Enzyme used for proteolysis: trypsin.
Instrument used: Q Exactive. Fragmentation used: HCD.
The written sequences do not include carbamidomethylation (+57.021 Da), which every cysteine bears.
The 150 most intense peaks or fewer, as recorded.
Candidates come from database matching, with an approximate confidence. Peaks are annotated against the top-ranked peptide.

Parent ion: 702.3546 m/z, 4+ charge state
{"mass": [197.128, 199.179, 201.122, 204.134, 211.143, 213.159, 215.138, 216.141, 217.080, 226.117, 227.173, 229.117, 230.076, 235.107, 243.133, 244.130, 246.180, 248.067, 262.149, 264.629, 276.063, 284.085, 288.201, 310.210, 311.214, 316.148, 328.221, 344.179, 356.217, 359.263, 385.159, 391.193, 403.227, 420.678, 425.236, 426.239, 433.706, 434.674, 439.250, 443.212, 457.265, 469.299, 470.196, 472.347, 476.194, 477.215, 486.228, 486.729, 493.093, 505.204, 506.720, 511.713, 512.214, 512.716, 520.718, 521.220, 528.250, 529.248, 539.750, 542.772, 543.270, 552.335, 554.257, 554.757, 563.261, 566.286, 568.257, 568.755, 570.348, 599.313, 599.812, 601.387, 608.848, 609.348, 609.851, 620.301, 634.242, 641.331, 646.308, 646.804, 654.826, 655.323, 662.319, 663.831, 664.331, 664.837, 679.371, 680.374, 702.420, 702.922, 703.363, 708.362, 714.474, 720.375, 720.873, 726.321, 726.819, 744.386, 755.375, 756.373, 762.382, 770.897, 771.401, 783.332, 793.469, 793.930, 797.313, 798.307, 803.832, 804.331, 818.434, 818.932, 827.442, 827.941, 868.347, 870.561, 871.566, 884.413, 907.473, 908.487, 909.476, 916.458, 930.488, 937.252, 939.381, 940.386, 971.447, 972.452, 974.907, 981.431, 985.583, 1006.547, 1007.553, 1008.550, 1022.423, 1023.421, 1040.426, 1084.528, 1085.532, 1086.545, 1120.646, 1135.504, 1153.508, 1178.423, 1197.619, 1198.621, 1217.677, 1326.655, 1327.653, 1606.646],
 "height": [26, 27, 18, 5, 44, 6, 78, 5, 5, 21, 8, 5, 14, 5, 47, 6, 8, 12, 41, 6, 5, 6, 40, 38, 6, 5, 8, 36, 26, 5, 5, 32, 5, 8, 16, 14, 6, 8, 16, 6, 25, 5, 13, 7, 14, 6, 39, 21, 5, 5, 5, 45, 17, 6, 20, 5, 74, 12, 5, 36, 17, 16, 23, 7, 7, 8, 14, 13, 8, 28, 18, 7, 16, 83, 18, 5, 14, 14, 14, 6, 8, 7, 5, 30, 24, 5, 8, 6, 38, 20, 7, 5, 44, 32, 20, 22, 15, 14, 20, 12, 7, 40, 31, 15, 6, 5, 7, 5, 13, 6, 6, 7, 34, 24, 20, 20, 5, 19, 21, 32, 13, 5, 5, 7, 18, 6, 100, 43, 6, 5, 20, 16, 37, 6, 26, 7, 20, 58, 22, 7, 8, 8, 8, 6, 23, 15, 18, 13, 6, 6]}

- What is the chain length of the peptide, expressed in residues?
  Peptide length = 24 residues.

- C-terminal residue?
  Arginine [R].

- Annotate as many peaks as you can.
  262.149 = y2 +SR; 391.193 = y3 +E; 528.250 = y4 +H; 264.629 = y4(2+); 641.331 = y5 +I; 755.375 = y6 +N; 884.413 = y7 +E; 971.447 = y8 +S; 486.228 = y8(2+); 1084.528 = y9 +L; 542.772 = y9(2+); 1197.619 = y10 +L; 599.313 = y10(2+); 1326.655 = y11 +E; 663.831 = y11(2+); 720.375 = y12(2+) +L; 770.897 = y13(2+) +T; 827.442 = y14(2+) +L; 248.067 = b2 +SC; 505.204 = b4 +KE; 634.242 = b5 +E; 797.313 = b6 +Y; 868.347 = b7 +A; 434.674 = b7(2+); 939.381 = b8 +A; 470.196 = b8(2+); 1040.426 = b9 +T; 520.718 = b9(2+); 1153.508 = b10 +L; 433.706 = y7-18(2+); 477.215 = y8-18(2+); 654.826 = y11-18(2+); 762.382 = y13-17(2+); 818.434 = y14-18(2+); 818.932 = y14-17(2+); 1022.423 = b9-18; 511.713 = b9-18(2+); 1135.504 = b10-18; 568.257 = b10-18(2+); 909.476 = b16-18(2+); 197.128 = int(TL-18); 199.179 = int(LL-28); 201.122 = int(LS); 215.138 = int(TL); 217.080 = int(SE); 226.117 = int(AAT-18); 227.173 = int(LL); 235.107 = int(YA); 243.133 = int(LE); 244.130 = int(AAT); 310.210 = int(TLL-18); 328.221 = int(TLL); 344.179 = int(TLE); 356.217 = int(LEL); 457.265 = int(LTLE); 469.299 = int(LELL); 216.141 = int(TL) 13C; 311.214 = int(TLL-18) 13C; 486.729 = y8(2+) 13C; 512.214 = b9-18(2+) 13C; 512.716 = b9-18(2+) 13C2; 521.220 = b9(2+) 13C; 543.270 = y9(2+) 13C; 568.755 = b10-18(2+) 13C; 599.812 = y10(2+) 13C; 655.323 = y11-18(2+) 13C; 664.331 = y11(2+) 13C; 664.837 = y11(2+) 13C2; 720.873 = y12(2+) 13C; 756.373 = y6 13C; 771.401 = y13(2+) 13C; 827.941 = y14(2+) 13C; 940.386 = b8 13C; 972.452 = y8 13C; 1023.421 = b9-18 13C; 1085.532 = y9 13C; 1198.621 = y10 13C; 1327.653 = y11 13C

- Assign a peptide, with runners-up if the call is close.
  SCKEEYAATLLTLELLSENIHESR
P(correct): 99%
Also possible: none close

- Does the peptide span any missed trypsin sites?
  The missed-cleavage count is 1, with no cut after K3.

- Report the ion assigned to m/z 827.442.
  At m/z 827.442: y14(2+), corresponding to the last 14 residues (LTLELLSENIHESR), charge 2+.

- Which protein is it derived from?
  SH3 domain-binding protein 5-like protein (TRIADDRAFT_55099, B3RQS5, Trichoplax adhaerens), residues 227 to 250.